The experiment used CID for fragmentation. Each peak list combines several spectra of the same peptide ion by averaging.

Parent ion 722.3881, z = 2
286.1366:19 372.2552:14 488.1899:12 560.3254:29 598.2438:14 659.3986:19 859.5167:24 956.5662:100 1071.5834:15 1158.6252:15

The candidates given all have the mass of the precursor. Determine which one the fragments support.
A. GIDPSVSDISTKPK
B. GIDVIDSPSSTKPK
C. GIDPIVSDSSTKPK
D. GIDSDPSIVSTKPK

Pick D, GIDSDPSIVSTKPK. b and y ions matched in the spectrum: 4 for A, 4 for B, 4 for C and 9 for D.

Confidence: 0.99
Annotated peaks: b3 (286.1366) | y3 (372.2552) | b5 (488.1899) | y5 (560.3254) | y6 (659.3986) | y8 (859.5167) | y9 (956.5662) | y10 (1071.5834) | y11 (1158.6252)